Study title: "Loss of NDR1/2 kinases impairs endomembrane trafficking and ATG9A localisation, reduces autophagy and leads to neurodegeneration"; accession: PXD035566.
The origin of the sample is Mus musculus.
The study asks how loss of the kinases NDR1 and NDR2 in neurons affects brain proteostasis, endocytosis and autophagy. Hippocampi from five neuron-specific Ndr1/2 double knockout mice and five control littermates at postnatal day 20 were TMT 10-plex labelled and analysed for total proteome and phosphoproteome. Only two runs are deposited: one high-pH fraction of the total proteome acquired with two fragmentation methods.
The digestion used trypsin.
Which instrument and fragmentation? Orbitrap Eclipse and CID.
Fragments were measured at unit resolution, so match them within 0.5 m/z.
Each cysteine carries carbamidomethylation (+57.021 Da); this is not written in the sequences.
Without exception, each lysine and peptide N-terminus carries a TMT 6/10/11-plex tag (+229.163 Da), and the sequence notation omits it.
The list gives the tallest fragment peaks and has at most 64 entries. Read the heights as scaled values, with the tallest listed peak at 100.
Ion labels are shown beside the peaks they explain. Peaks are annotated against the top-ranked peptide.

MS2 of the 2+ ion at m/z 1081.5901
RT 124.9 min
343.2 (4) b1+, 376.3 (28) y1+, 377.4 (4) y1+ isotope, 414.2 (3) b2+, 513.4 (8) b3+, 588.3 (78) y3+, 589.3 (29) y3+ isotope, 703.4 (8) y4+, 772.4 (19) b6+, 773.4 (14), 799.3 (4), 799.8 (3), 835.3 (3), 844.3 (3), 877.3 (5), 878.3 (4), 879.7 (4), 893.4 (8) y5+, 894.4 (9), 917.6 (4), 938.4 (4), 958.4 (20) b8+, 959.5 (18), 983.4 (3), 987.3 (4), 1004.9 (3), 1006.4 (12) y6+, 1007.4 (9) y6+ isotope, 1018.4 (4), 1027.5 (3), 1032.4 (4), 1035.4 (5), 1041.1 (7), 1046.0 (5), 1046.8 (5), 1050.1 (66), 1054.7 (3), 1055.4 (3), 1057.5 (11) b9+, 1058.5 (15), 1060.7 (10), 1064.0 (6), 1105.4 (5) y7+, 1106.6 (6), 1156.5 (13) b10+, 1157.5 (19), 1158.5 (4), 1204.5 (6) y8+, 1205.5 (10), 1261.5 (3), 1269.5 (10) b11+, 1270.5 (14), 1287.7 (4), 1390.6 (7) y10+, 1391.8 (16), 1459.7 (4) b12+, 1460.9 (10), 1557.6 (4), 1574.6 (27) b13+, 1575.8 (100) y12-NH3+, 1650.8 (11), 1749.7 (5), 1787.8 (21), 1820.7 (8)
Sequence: IAVGSDADVVIW[Trp->Kynurenin]DPDK
Assignment confidence: 0.90
Mods: oxidation to kynurenine on W12
Monoisotopic mass: 2161.1672 Da
Precursor error: -0.7 ppm
Matched intensity: 53%
Bond coverage: 11 of 15
Species: Mus musculus
Neutral mass: 2161.166 Da
Order not fixed by the main ion series: G4-D6, A7-D8, P14-D15